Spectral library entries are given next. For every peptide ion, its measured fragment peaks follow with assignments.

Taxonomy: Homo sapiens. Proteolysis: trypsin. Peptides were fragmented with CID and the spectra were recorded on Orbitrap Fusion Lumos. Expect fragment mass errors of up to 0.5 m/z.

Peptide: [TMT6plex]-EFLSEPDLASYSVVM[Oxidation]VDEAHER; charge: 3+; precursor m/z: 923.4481
902.8|1.00;
835.4|0.45 [b5];
836.4|0.35;
756.3|0.30 [y6];
1102.5|0.29;
1003.5|0.28;
1101.5|0.27 [y9];
782.5|0.27;
1232.6|0.24;
616.6|0.24;
581.1|0.23;
474.1|0.23;
855.4|0.23 [y7];
1288.6|0.23;
473.2|0.22;
1002.4|0.22 [y8];
1233.8|0.22;
1048.5|0.20;
1161.7|0.18;
900.3|0.18;
757.3|0.18 [y6 13C];
1298.7|0.18;
1289.6|0.17;
1103.5|0.16;
879.5|0.16;
856.3|0.15 [y7 13C];
1047.5|0.15 [b7];
1231.7|0.15 [b9];
732.7|0.15;
1160.6|0.15 [b8];
837.5|0.14;
825.7|0.13;
641.3|0.13 [y5];
776.4|0.13;
1301.7|0.13;
1201.5|0.12;
651.1|0.12;
785.9|0.12;
1200.6|0.11 [y10];
862.1|0.11;
896.8|0.11;
619.4|0.11 [b3];
767.5|0.11;
607.8|0.11;
892.2|0.11;
660.4|0.10;
1319.7|0.10;
1135.1|0.10;
1287.6|0.09 [y11];
777.0|0.09;
1037.4|0.09;
1049.5|0.09;
811.8|0.09;
938.5|0.09;
699.4|0.09;
821.7|0.09;
1004.5|0.08;
706.4|0.08 [b4];
1202.6|0.08;
1538.6|0.08;
968.2|0.08;
642.4|0.08;
878.8|0.08;
1668.9|0.08
Assignment confidence: 0.99

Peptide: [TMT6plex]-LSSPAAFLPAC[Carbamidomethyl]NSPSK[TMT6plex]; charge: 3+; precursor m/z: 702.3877
774.0|1.00;
545.8|0.70;
560.4|0.65 [y3];
1017.6|0.62;
509.1|0.61 [b8 2+];
1016.7|0.54 [b8];
545.2|0.54 [y8 2+];
452.5|0.46 [b7 2+];
1090.6|0.37;
1089.6|0.37 [y8];
536.7|0.29;
904.5|0.26 [y6-NH3];
903.5|0.24 [b7];
561.4|0.24 [y3 13C];
756.4|0.21 [b6];
773.4|0.20 [b13 2+];
602.1|0.19 [y9 2+];
954.3|0.16;
681.4|0.16;
690.9|0.16;
647.5|0.13 [y4];
757.4|0.12 [b6 13C];
684.9|0.11;
537.4|0.10;
761.5|0.10 [y5];
593.1|0.09 [b10 2+ or y9-H2O 2+];
1072.5|0.09 [y8-NH3];
1018.6|0.09;
378.9|0.09 [b6 2+];
764.8|0.09;
573.9|0.08;
376.3|0.08 [y1];
530.2|0.07;
395.1|0.06;
648.5|0.06 [y4 13C];
1091.6|0.06;
451.2|0.06;
1073.5|0.06 [y8-NH3 13C];
804.8|0.06;
443.2|0.06;
762.4|0.05 [y5 13C];
921.5|0.05 [y6];
905.5|0.05 [y6-NH3 13C];
660.2|0.05;
673.5|0.05;
329.1|0.05;
670.9|0.05;
666.4|0.05;
675.6|0.04 [y10 2+];
667.3|0.04;
693.9|0.04;
453.2|0.04;
739.4|0.04;
1071.5|0.04;
685.7|0.04;
1185.7|0.04;
557.3|0.03 [b9 2+];
922.5|0.03 [y6 13C];
605.4|0.03;
629.3|0.03;
686.6|0.03;
604.3|0.03;
653.7|0.03;
557.9|0.03
Assignment confidence: 0.99

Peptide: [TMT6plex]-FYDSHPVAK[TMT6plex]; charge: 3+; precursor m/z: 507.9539
643.5|1.00 [y4];
655.3|0.92 [b3];
434.4|0.91 [y6 2+];
322.3|0.77 [y4 2+];
447.3|0.66 [y2];
879.5|0.50 [b5];
440.2|0.37 [b5 2+];
426.3|0.27;
742.4|0.24 [b4];
225.1|0.21;
546.4|0.18 [y3];
538.4|0.16 [b7 2+];
431.3|0.14 [b5-H2O 2+];
376.3|0.12 [y1];
490.2|0.12;
656.3|0.11 [b3 13C];
502.0|0.10 [precursor-H2O 3+];
524.3|0.09;
644.4|0.09 [y4 13C];
169.1|0.09;
488.9|0.08 [b6 2+];
197.2|0.08;
486.7|0.08;
880.4|0.07 [b5 13C];
573.8|0.07;
496.1|0.06;
682.7|0.06;
417.3|0.05;
499.1|0.05;
683.6|0.05;
724.4|0.05 [b4-H2O];
425.5|0.05;
487.8|0.04;
851.4|0.04;
492.1|0.04;
497.0|0.04;
448.4|0.04 [y2 13C];
861.4|0.04;
491.0|0.03;
684.5|0.03;
674.1|0.03;
476.0|0.03;
642.5|0.03;
743.3|0.03 [b4 13C];
473.3|0.03;
414.4|0.03;
446.3|0.03;
390.8|0.03 [y5 2+];
654.4|0.02;
381.8|0.02;
474.7|0.02;
493.2|0.02;
208.1|0.02;
472.4|0.02;
485.3|0.02;
461.6|0.02;
498.2|0.02;
433.7|0.02;
647.0|0.02;
469.4|0.02;
477.8|0.02;
377.3|0.02;
547.4|0.02 [y3 13C];
465.5|0.02
Assignment confidence: 0.99

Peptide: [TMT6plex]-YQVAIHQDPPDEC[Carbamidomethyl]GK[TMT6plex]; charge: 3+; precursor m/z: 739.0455
593.1|1.00 [b8 2+];
516.5|0.83 [y7 2+];
1031.5|0.37 [y7];
1032.5|0.35;
1185.6|0.22;
1184.7|0.17 [b8];
535.5|0.15 [b7 2+];
804.5|0.14 [b5];
805.5|0.10;
471.4|0.09 [b6 2+ or y10 3+];
593.9|0.07;
691.4|0.07 [b4];
934.4|0.06 [y6];
722.4|0.06 [y4];
706.9|0.06;
941.6|0.05 [b6];
468.0|0.04 [y6 2+];
1147.5|0.04;
1146.5|0.04 [y8];
935.4|0.04 [y6 13C];
584.1|0.04;
942.5|0.04;
641.8|0.04;
479.9|0.03;
584.8|0.03;
381.2|0.03;
1033.5|0.03;
639.3|0.03;
610.4|0.03;
812.3|0.03;
692.4|0.03 [b4 13C];
839.5|0.03;
868.4|0.02;
433.3|0.02 [y2];
723.4|0.02 [y4 13C];
507.5|0.02;
706.3|0.02 [y10 2+];
1069.6|0.02 [b7];
457.5|0.02;
1186.6|0.02;
521.4|0.02;
638.2|0.02;
620.4|0.02;
704.4|0.02;
837.4|0.02;
838.3|0.01;
1029.7|0.01;
629.1|0.01;
439.1|0.01;
621.3|0.01;
574.0|0.01;
1030.5|0.01;
310.1|0.01;
1070.6|0.01 [b7 13C];
376.3|0.01;
994.1|0.01;
1320.6|0.01;
494.3|0.01;
619.6|0.01;
393.2|0.01;
1319.6|0.01
Assignment confidence: 0.99